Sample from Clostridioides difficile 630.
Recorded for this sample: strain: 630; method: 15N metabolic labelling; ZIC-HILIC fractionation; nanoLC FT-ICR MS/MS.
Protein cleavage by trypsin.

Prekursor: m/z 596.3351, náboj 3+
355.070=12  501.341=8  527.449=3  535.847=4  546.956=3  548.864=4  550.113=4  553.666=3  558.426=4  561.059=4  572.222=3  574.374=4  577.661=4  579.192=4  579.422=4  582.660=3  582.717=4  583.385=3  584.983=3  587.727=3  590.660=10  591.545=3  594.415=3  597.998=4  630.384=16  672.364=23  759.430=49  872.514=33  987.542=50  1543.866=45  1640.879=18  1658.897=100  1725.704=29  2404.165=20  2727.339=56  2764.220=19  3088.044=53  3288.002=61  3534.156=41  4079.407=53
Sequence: KDTVLDKDIEELIQK
P(correct): 99%
Modified residues: none; Theoretical neutral mass: 1785.9724 Da; Backbone bonds with an ion: 9 of 14; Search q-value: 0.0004; Source protein: Cysteine--tRNA ligase (cysS, Q18CD5); Residues: 412-426; Precursor neutral mass: 1785.983 Da
Labelled peaks: 501.34 y4+; 590.66 parent-NH3+++; 630.38 y5+; 672.36 b6+; 759.43 y6+; 872.51 y7+; 987.54 y8+; 1543.87 y13+; 1640.88 b14+; 1658.90 y14+